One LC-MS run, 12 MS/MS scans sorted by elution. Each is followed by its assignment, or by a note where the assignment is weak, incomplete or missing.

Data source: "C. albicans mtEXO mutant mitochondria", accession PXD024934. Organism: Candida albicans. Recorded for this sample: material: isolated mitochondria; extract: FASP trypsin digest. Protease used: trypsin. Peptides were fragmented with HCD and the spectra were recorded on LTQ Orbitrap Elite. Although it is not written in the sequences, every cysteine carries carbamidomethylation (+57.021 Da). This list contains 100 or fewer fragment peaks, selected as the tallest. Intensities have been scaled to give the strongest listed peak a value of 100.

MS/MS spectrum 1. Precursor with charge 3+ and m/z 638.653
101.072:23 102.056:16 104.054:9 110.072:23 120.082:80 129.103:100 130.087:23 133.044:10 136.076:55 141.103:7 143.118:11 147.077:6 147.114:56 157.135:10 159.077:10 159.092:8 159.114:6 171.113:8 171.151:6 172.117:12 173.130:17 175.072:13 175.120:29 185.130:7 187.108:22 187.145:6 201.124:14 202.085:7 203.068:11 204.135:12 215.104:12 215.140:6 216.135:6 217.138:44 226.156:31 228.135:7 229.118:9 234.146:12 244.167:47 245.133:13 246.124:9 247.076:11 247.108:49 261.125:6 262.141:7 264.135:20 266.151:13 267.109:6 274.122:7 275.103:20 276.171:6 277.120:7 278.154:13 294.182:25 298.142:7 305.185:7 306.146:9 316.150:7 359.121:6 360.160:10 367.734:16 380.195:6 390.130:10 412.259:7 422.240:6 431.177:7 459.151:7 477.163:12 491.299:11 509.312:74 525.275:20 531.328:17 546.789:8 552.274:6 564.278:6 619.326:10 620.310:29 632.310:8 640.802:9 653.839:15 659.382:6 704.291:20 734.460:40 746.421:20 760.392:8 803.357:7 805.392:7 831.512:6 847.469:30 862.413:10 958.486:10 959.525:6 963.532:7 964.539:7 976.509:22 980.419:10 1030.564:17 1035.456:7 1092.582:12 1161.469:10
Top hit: QYDSIDVENDPKPPAPK isolated at M+1 (prob. 0.99)
Cleavages seen: 8 of 16; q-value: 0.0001; Protein's organism: Candida albicans; Residues whose order the peaks leave open: Q1-I5, D6-V7, N9-D10, P11-K12, P14-A15
Peak identities: 129.103 = y1-H2O; 509.312 = y5; 147.114 = y1; 136.076 = immonium Y; 244.167 = y2; 734.460 = y7; 226.156 = y2-H2O; 101.072 = a1; 130.087 = y1-NH3; 704.291 = b6-H2O; 264.135 = a2; 275.103 = b2-NH3; 367.734 = y7^2; 102.056 = immonium E; 653.839 = y12^2; 266.151 = internal PPA; 477.163 = b4-NH3; 1092.582 = y10; 491.299 = internal PKPPA; 1161.469 = b10-H2O; 390.130 = b3-NH3; 632.310 = precursor-H2O^3; 546.789 = y10^2; 412.259 = y4; 298.142 = internal DSI-H2O; 316.150 = internal DSI; 964.539 = y9+i; 963.532 = y9; 431.177 = internal DSID; 803.357 = b7-H2O; 274.122 = b2-H2O; 359.121 = internal END

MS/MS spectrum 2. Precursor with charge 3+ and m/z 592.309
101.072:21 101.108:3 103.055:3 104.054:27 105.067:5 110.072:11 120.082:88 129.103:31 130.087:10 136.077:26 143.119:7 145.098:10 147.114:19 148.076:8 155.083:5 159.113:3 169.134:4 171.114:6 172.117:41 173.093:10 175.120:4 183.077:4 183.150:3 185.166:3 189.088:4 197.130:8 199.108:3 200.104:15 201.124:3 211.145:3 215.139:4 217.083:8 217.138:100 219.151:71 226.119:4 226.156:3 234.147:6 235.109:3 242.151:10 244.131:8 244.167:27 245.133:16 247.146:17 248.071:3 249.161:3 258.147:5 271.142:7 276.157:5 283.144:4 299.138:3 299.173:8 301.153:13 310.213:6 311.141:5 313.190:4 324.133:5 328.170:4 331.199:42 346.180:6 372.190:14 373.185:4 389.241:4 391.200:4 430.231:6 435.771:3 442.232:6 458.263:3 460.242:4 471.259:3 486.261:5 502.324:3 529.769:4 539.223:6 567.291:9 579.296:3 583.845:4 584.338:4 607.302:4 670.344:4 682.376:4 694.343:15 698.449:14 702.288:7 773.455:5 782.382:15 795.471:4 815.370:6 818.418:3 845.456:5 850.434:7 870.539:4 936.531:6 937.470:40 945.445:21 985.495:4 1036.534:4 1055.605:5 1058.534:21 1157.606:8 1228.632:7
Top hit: MITAQAVLYSQHGEPK isolated at M+2 (prob. 0.99)
Cleavages seen: 11 of 15; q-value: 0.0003; Protein's organism: Candida albicans; Residues whose order the peaks leave open: M1-I2, A4-Q5, S10-Q11, G13-E14
Peak identities: 217.138 = a2; 129.103 = y1-H2O; 104.054 = immonium M; 244.167 = y2; 136.077 = immonium Y; 101.072 = immonium Q; 945.445 = y8; 1058.534 = y9; 147.114 = y1; 245.133 = b2; 782.382 = y7; 372.190 = internal TAQA; 301.153 = internal TAQ; 110.072 = immonium H; 130.087 = y1-NH3; 567.291 = y5; 299.173 = internal QAV; 1157.606 = y10; 1228.632 = y11; 271.142 = internal AQA; 430.231 = y4; 346.180 = b3; 324.133 = internal HGE; 283.144 = internal TAQ-H2O; 670.344 = y12-NH3^2; 529.769 = y9^2; 328.170 = b3-H2O; 226.156 = y2-H2O; 101.108 = immonium K; 579.296 = y10^2

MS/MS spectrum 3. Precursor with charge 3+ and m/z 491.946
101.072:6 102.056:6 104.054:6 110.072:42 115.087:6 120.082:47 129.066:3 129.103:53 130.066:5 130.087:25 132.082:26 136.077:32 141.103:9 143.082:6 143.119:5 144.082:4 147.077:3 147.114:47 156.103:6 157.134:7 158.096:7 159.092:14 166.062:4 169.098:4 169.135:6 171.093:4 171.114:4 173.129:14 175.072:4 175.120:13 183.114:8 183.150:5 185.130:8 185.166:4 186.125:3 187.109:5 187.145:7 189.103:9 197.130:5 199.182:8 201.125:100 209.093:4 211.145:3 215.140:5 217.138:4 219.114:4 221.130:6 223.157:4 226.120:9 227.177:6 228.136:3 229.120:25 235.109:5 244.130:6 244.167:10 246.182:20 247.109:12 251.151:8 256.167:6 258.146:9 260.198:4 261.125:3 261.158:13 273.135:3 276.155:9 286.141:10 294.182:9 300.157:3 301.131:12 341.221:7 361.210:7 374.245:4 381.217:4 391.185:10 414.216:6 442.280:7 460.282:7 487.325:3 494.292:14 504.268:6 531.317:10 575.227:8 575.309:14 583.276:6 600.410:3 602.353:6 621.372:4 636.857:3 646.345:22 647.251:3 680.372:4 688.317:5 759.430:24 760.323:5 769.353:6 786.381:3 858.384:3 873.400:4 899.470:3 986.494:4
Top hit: ISSGDYHLLLLNK isolated at M+1 (prob. 0.99)
Cleavages seen: 8 of 12; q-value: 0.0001; Protein's organism: Candida albicans; Residues whose order the peaks leave open: S3-H7
Peak identities: 201.125 = b2; 129.103 = y1-H2O; 147.114 = y1; 110.072 = immonium H; 136.077 = immonium Y; 130.087 = y1-NH3; 173.129 = a2; 261.158 = y2; 244.167 = y4^2; 183.114 = b2-H2O; 341.221 = internal LLN; 414.216 = internal YHL; 244.130 = y2-NH3; 760.323 = b7; 680.372 = y12^2; 986.494 = b9; 374.245 = y3; 600.410 = y5; 487.325 = y4; 636.857 = y11^2

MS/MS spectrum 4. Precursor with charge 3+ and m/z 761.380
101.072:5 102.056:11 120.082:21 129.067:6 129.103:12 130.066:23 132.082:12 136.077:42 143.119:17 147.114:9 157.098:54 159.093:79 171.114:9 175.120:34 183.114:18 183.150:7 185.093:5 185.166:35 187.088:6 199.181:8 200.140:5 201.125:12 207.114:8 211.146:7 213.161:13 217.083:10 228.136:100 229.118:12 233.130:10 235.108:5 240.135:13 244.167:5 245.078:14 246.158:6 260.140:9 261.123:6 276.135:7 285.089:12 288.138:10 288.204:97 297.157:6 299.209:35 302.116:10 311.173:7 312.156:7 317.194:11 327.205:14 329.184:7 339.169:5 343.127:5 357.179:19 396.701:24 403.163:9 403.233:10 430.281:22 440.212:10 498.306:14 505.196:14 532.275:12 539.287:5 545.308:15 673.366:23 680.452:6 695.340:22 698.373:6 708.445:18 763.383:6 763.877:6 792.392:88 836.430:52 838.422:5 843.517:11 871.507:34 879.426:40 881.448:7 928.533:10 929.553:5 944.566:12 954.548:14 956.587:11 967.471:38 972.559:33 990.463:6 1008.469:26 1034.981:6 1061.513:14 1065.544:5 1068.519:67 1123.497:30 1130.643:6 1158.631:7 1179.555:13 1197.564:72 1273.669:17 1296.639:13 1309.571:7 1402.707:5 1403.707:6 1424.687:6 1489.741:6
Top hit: VIERPLYTWDESPYEDIR isolated at M+1 (prob. 0.99)
Cleavages seen: 14 of 17; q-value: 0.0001; Protein's organism: Candida albicans; Residues whose order the peaks leave open: V1-I2, E3-R4, P5-L6
Peak identities: 288.204 = y2; 792.392 = y6; 159.093 = immonium W; 157.098 = internal SP-CO; 136.077 = immonium Y; 879.426 = y7; 185.166 = a2; 871.507 = b7; 175.120 = y1; 972.559 = b8; 1123.497 = y9; 1008.469 = y8; 396.701 = y6^2; 695.340 = y5; 708.445 = b6; 1273.669 = b10; 954.548 = b8-H2O; 498.306 = b4; 505.196 = internal PYED; 245.078 = internal DE; 213.161 = b2; 229.118 = internal DI; 201.125 = internal DI-CO; 944.566 = a8; 532.275 = y4; 102.056 = immonium E; 843.517 = a7; 217.083 = internal ES; 403.233 = y3; 233.130 = internal PY-CO; 302.116 = internal WD; 288.138 = internal TW; 440.212 = y7^2; 260.140 = internal TW-CO; 403.163 = internal TWD; 211.146 = internal PL; 1158.631 = b9; 183.150 = internal PL-CO; 1309.571 = y10; 1130.643 = a9; 990.463 = y8-H2O; 1489.741 = b12; 680.452 = a6; 1034.981 = y16^2; 1403.707 = b11+i; 261.123 = internal PY; 185.093 = internal SP; 1402.707 = b11; 339.169 = y5-H2O^2

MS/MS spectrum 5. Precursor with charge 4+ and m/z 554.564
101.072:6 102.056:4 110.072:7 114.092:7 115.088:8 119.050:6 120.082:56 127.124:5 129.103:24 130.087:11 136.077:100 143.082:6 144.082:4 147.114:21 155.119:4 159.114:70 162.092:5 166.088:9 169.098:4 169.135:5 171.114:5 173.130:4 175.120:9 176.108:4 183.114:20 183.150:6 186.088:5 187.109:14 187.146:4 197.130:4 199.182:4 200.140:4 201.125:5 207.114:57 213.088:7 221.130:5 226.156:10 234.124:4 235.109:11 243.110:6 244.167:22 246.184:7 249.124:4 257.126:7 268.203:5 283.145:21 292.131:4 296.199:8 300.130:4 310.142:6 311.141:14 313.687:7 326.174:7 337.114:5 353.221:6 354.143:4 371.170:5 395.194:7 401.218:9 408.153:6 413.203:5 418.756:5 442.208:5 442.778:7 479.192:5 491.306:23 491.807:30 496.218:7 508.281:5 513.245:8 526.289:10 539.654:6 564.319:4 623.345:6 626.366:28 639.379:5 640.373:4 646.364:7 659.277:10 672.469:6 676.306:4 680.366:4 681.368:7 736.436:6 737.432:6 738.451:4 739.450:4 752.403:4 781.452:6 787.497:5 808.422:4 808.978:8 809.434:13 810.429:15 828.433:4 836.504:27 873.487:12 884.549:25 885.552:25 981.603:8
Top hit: SVYFTPVDKDLLPLPKPER isolated at M+1 (prob. 0.85)
Cleavages seen: 7 of 18; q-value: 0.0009; Protein's organism: Candida albicans; Residues whose order the peaks leave open: S1-V2, Y3-T5, P6-L12, P15-K16, P17-E18
Peak identities: 136.077 = immonium Y; 159.114 = a2; 120.082 = immonium F; 626.366 = y5; 836.504 = y7; 187.109 = b2; 401.218 = y3; 175.120 = y1; 808.978 = y14^2; 313.687 = y5^2; 539.654 = y14^3; 418.756 = y7^2; 413.203 = internal TPVD; 739.450 = y6; 169.098 = b2-H2O; 102.056 = immonium E

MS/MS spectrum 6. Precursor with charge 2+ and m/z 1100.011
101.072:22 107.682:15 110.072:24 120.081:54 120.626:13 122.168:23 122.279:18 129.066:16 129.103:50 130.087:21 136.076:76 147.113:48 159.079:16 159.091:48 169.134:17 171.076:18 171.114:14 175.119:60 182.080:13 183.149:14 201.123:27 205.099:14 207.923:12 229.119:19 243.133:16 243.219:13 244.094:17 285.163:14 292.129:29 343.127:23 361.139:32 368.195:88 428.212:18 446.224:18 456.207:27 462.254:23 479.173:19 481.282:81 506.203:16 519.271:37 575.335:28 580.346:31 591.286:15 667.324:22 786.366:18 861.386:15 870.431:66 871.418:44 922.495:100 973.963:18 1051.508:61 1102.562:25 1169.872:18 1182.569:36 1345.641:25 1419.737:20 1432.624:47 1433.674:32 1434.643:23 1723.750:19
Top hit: GTSDLYQSYMEPSYIESVK isolated at M+2 (prob. 0.90)
Cleavages seen: 8 of 18; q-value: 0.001; Residues whose order the peaks leave open: G1-T2, S3-D4, L5-S8, M10-E11, P12-Y14, E16-V18
Peak identities: 922.495 = y8; 136.076 = immonium Y; 129.103 = y1-H2O; 147.113 = y1; 1182.569 = y10; 361.139 = b4; 575.335 = y5; 456.207 = b5-H2O; 1345.641 = y11; 462.254 = y4; 343.127 = b4-H2O; 101.072 = immonium Q; 130.087 = y1-NH3; 159.079 = b2

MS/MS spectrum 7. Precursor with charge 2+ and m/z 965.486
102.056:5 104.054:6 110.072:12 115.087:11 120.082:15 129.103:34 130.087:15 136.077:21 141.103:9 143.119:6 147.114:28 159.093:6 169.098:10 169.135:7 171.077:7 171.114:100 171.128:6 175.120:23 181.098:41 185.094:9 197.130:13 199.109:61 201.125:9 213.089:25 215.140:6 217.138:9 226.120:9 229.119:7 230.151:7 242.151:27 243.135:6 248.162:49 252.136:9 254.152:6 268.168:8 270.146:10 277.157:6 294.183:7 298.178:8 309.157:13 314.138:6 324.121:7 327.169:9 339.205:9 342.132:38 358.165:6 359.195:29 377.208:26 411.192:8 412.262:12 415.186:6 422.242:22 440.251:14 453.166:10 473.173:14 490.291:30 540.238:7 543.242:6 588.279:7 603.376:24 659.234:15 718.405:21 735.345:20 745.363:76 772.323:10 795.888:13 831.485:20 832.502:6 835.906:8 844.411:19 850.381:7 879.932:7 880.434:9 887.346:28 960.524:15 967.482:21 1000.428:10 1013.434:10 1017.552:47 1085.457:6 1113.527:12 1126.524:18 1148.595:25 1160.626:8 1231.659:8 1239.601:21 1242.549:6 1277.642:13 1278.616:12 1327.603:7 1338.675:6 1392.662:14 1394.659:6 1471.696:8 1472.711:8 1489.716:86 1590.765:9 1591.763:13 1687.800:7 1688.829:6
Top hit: LGAPTPDEMGEIDIIETK isolated at M+1 (prob. 0.99)
Cleavages seen: 16 of 17; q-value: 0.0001; Protein's organism: Candida albicans; Residues whose order the peaks leave open: L1-G2
Peak identities: 171.114 = b2; 1489.716 = y13; 745.363 = y13^2; 199.109 = internal PT; 248.162 = y2; 1017.552 = y9; 181.098 = internal PT-H2O; 342.132 = internal PDE; 129.103 = y1-H2O; 490.291 = y4; 359.195 = y3-H2O; 147.114 = y1; 242.151 = b3; 377.208 = y3; 213.089 = internal PD; 1148.595 = y10; 603.376 = y5; 422.242 = b5-H2O; 718.405 = y6; 831.485 = y7; 844.411 = y15^2; 130.087 = y1-NH3; 659.234 = internal PDEMGE; 960.524 = y8; 473.173 = internal PDEM; 1392.662 = y12; 440.251 = b5; 795.888 = y14^2; 1591.763 = y14+i; 1277.642 = y11; 270.146 = internal APT; 169.098 = internal AP; 141.103 = internal AP-CO; 201.125 = internal ID-CO; 226.120 = internal GAP; 880.434 = y16^2+i; 252.136 = internal APT-H2O; 339.205 = b4; 327.169 = internal GAPT; 185.094 = internal PD-CO; 1590.765 = y14; 411.192 = internal PTPD; 1472.711 = y13-H2O+i; 1471.696 = y13-H2O; 835.906 = y15-NH3^2; 230.151 = y2-H2O; 229.119 = internal ID; 879.932 = y16^2; 324.121 = internal PDE-H2O; 1687.800 = y15; 415.186 = internal GEID; 104.054 = immonium M; 314.138 = internal TPD; 215.140 = internal EI-CO; 243.135 = internal EI; 143.119 = a2; 358.165 = internal EID; 102.056 = immonium E

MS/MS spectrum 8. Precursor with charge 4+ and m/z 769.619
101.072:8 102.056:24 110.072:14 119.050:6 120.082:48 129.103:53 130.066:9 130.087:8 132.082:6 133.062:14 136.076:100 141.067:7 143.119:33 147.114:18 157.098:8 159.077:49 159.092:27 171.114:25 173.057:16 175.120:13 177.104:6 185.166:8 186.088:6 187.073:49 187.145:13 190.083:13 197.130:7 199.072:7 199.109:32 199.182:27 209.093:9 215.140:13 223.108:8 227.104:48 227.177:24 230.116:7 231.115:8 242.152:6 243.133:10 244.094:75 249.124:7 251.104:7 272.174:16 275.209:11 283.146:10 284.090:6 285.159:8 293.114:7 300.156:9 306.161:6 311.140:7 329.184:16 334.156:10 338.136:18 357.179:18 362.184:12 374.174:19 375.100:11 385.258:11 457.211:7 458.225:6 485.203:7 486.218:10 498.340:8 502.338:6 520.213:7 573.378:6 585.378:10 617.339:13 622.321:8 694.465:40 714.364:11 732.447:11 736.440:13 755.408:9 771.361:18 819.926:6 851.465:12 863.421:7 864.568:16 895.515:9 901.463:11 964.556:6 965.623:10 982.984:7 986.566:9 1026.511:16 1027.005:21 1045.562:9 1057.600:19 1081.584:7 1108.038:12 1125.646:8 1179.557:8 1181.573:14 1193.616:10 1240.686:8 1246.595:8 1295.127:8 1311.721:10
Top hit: DAGLEPEFYSYYETSKNDLDYANLKK isolated at M+2 (prob. 0.99)
Cleavages seen: 19 of 25; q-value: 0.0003; Protein's organism: Candida albicans; Residues whose order the peaks leave open: D1-A2, P6-E7, T14-K16, N17-D18, N23-L24
Peak identities: 136.076 = immonium Y; 244.094 = b3; 129.103 = y1-H2O; 159.077 = a2; 187.073 = b2; 120.082 = immonium F; 102.056 = immonium E; 1027.005 = y17^2+i; 374.174 = internal PEF; 147.114 = y1; 357.179 = b4; 329.184 = a4; 1026.511 = y17^2; 1181.573 = y19^2; 736.440 = y6; 1108.038 = y18^2; 851.465 = y7; 275.209 = y2; 901.463 = y15^2; 1193.616 = y10; 486.218 = b5; 755.408 = y13^2; 300.156 = internal GLE; 130.087 = y1-NH3; 982.984 = y16^2; 863.421 = y21^3; 502.338 = y4; 458.225 = a5; 819.926 = y14^2; 964.556 = y8; 573.378 = y5; 242.152 = internal AGL

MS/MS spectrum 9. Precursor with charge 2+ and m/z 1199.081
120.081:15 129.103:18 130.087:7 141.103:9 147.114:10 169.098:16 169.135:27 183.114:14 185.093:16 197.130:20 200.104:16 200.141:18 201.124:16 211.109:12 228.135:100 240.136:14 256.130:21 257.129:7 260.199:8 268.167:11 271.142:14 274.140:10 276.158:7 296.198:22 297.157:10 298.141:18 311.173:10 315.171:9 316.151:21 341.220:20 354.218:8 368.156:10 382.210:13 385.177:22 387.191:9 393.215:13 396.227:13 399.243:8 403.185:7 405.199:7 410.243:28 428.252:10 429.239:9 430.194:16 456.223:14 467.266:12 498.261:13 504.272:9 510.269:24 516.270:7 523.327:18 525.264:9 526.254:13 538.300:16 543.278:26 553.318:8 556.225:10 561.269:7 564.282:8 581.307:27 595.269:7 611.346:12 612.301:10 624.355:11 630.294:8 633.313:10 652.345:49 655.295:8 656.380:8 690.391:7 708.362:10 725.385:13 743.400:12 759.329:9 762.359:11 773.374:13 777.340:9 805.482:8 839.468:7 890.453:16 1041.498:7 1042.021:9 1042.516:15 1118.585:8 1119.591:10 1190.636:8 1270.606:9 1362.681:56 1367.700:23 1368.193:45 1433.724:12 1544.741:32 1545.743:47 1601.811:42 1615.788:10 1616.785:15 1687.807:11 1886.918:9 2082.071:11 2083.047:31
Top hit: TTAFGTSEPAAPCGNEGLFEVLK isolated at M+1 (prob. 0.90)
Cleavages seen: 8 of 22; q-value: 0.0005; Protein's organism: Candida albicans; Residues whose order the peaks leave open: T1-A3, F4-E8, P9-A10, C13-E16, G17-V21
Peak identities: 1362.681 = y12; 1601.811 = y15; 256.130 = b3-H2O; 129.103 = y1-H2O; 185.093 = b2-H2O; 120.081 = immonium F; 1433.724 = y13; 274.140 = b3; 708.362 = y13-H2O^2; 147.114 = y1; 633.313 = y11^2; 777.340 = b8-H2O; 805.482 = y7; 260.199 = y2; 130.087 = y1-NH3; 561.269 = b6-H2O

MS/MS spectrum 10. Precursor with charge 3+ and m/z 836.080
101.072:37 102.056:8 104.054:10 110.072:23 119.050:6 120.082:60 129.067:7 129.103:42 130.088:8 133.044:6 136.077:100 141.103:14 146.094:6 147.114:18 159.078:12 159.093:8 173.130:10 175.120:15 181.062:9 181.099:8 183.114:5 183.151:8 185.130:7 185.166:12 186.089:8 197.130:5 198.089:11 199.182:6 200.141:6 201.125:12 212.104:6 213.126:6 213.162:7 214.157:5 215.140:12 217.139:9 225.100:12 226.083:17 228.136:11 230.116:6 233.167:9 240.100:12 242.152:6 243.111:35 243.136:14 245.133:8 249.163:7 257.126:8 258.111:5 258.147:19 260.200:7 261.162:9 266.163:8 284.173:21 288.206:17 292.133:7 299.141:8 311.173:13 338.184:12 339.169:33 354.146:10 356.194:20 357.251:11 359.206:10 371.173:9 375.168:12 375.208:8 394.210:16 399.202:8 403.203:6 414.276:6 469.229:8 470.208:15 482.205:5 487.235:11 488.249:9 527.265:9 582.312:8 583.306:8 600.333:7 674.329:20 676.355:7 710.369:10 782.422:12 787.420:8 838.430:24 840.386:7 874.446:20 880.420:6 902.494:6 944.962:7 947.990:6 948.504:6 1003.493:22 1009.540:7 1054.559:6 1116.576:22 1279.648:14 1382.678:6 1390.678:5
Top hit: QNLMIQQNQQYLESLFQDHK isolated at M+1 (prob. 0.65) or QNLMIQQN(deam)QQYLESLFQDHK (prob. 0.20) or QNLMIQQNQ(deam)QYLESLFQDHK (prob. 0.05)
The 1 Da shift has two readings: isotope or deamidation.
Protein's organism: Candida albicans
Peak identities for the leading candidate: 136.077 = immonium Y; 120.082 = immonium F; 129.103 = y1-H2O; 101.072 = a1; 243.111 = b2; 339.169 = b3-NH3; 838.430 = b7-H2O; 110.072 = immonium H; 1003.493 = y8; 1116.576 = y9; 284.173 = y2; 356.194 = b3; 674.329 = y5; 874.446 = y7; 147.114 = y1; 226.083 = b2-NH3; 394.210 = y6^2; 470.208 = b4-NH3; 243.136 = internal LE; 1279.648 = y10; 201.125 = internal SL; 225.100 = b2-H2O; 338.184 = b3-H2O; 215.140 = internal LE-CO; 487.235 = b4; 228.136 = internal NL; 104.054 = immonium M; 710.369 = b6-H2O; 173.130 = internal SL-CO; 217.139 = internal LM-CO; 527.265 = y4; 261.162 = internal LF; 233.167 = internal LF-CO; 245.133 = internal LM; 787.420 = y6; 399.202 = y3; 130.088 = y1-NH3; 257.126 = internal QQ; 102.056 = immonium E; 469.229 = b4-H2O; 266.163 = y2-H2O; 582.312 = b5-H2O; 292.133 = internal QY; 944.962 = y15-NH3^2; 242.152 = internal IQ; 880.420 = y14-H2O^2; 200.141 = internal NL-CO; 183.114 = internal SL-H2O; 214.157 = internal IQ-CO; 1390.678 = y11-NH3

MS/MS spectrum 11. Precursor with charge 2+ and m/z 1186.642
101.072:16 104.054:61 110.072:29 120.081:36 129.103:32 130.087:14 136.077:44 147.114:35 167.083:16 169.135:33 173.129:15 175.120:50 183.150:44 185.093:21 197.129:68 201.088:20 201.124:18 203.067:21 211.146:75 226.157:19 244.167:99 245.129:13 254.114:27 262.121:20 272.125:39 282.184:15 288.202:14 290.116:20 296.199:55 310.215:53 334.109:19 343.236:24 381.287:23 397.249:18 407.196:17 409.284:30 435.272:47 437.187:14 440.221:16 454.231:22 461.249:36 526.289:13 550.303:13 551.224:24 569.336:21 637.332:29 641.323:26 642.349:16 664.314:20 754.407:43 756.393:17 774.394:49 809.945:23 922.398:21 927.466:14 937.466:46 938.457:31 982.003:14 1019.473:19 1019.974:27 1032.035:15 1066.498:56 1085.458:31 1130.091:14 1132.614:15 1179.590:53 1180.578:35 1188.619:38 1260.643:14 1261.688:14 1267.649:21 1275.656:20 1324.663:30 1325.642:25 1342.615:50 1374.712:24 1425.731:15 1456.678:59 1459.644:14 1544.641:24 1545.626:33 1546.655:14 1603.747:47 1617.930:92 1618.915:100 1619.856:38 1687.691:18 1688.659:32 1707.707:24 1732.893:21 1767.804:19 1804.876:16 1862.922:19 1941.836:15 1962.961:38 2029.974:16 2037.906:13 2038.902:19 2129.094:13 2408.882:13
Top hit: IPVVTEDPFLQ(deam)YRPFPEVPK (prob. 0.90)
Cleavages seen: 12 of 19; Protein's organism: Candida albicans; Residues whose order the peaks leave open: E6-D7, P8-L10, Y12-F15, P16-E17
Peak identities: 244.167 = y2; 211.146 = b2; 296.199 = internal PVV; 310.215 = b3; 136.077 = immonium Y; 183.150 = a2; 754.407 = b7; 120.081 = immonium F; 147.114 = y1; 129.103 = y1-H2O; 409.284 = b4; 343.236 = y3; 381.287 = a4; 809.945 = y13^2; 569.336 = y5; 226.157 = y2-H2O; 1862.922 = y15; 397.249 = internal PVVT; 1032.035 = y17^2; 1132.614 = y9; 130.087 = y1-NH3; 1261.688 = y10; 1130.091 = y19^2; 2129.094 = b18; 526.289 = internal PVVTE

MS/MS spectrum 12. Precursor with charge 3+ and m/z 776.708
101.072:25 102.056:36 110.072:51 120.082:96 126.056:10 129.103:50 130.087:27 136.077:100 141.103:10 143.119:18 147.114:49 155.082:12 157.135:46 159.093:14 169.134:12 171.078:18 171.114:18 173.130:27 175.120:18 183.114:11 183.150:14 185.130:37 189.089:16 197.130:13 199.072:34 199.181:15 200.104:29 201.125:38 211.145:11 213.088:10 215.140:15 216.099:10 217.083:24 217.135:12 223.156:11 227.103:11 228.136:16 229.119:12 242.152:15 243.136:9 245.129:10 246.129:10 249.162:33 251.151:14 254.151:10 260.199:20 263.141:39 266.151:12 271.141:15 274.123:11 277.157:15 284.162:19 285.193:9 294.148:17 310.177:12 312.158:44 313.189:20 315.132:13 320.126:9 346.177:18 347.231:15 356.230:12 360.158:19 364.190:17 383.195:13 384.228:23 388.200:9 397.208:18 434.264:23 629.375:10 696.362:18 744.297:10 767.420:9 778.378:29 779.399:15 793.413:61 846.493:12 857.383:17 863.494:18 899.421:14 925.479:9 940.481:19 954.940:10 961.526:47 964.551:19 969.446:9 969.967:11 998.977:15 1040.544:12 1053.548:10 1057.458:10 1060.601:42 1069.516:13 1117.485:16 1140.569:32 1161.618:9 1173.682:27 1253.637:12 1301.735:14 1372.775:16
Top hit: ESIAQDYEHLAEFPFDSSIK isolated at M+2 (prob. 0.99)
Cleavages seen: 13 of 19; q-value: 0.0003; Protein's organism: Candida albicans; Residues whose order the peaks leave open: E1-S2, A4-Q5, D6-H9, F15-D16
Peak identities: 136.077 = immonium Y; 120.082 = immonium F; 793.413 = y7; 110.072 = immonium H; 129.103 = y1-H2O; 147.114 = y1; 312.158 = b3-H2O; 102.056 = a1; 199.072 = b2-H2O; 1140.569 = y10; 130.087 = y1-NH3; 101.072 = immonium Q; 217.083 = b2; 434.264 = y4; 313.189 = internal IAQ; 260.199 = y2; 360.158 = internal PFD; 940.481 = y8; 397.208 = y7^2; 696.362 = y6; 189.089 = a2; 347.231 = y3; 998.977 = y17^2; 899.421 = y15^2; 383.195 = b4-H2O; 315.132 = internal AQD; 1069.516 = y9; 1253.637 = y11; 954.940 = y16-NH3^2; 388.200 = y7-H2O^2